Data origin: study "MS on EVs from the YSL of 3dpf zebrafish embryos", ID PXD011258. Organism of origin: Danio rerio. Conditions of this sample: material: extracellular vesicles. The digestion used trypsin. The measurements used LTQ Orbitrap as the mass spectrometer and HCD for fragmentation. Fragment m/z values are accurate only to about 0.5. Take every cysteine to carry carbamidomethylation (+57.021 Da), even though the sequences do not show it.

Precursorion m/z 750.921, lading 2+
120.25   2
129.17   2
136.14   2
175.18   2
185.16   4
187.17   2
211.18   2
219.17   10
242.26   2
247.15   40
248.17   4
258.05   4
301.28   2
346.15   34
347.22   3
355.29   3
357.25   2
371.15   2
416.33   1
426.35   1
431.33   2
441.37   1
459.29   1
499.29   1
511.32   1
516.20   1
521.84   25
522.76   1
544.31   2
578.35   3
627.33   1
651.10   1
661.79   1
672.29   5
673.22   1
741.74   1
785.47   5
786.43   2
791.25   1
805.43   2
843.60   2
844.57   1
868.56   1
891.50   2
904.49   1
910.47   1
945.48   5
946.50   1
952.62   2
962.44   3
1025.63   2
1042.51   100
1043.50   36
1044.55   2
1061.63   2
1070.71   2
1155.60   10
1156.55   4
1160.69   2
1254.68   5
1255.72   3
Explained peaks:
175.18	y1
219.17	a2
247.15	b2
346.15	b3
431.33	a4
521.84	y8 2+
544.31	y4
578.35	y9 2+
672.29	y5
673.22	y5 M+1
785.47	y6
786.43	y6 M+1
945.48	y7
946.50	y7 M+1
1025.63	y8-NH3
1042.51	y8
1043.50	y8 M+1
1155.60	y9
1156.55	y9 M+1
1254.68	y10
1255.72	y10 M+1
First choice: VFVIPCIQQIQR, probability 99%
Elemental formula: C68H113N19O17S | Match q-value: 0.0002 | Source protein: Flotillin-1b isoform X1 (flot1b, A0AC58HF97) | Location: 29-40 | Protein's organism: Danio rerio | Neutral mass: 1499.827 Da